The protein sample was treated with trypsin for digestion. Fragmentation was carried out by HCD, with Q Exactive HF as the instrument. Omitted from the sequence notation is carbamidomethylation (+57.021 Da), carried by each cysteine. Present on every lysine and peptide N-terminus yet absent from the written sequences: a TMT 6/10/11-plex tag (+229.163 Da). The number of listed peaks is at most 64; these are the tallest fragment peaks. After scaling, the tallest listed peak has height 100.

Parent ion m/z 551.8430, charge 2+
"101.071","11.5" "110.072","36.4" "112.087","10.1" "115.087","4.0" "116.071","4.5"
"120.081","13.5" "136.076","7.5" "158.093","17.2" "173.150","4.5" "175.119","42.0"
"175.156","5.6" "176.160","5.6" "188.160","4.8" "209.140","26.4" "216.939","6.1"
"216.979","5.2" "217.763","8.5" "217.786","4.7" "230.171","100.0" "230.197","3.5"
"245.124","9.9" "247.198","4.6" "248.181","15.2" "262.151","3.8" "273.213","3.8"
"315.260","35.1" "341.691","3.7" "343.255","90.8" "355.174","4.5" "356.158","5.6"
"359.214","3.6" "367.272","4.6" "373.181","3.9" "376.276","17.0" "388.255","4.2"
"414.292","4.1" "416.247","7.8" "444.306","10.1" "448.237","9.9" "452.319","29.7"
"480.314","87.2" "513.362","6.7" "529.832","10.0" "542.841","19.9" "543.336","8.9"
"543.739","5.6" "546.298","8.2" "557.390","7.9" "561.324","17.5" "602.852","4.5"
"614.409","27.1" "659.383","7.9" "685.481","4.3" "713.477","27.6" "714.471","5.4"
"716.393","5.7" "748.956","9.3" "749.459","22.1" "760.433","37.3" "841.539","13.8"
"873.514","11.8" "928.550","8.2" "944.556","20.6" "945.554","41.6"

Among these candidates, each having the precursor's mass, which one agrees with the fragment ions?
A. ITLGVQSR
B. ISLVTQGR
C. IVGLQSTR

A (ITLGVQSR).

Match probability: 0.99
Labelled peaks: 101.071 (immonium Q); 112.087 (immonium R-NH3); 158.093 (y1-NH3); 175.119 (y1); 230.171 (tag ion); 245.124 (y2-NH3); 262.151 (y2); 315.260 (a1); 343.255 (b1); 373.181 (y3-NH3); 444.306 (b2); 542.841 (prec-H2O(2+)); 543.336 (prec-NH3(2+)); 546.298 (y5); 557.390 (b3); 614.409 (b4); 659.383 (y6); 685.481 (a5); 713.477 (b5); 760.433 (y7); 841.539 (b6)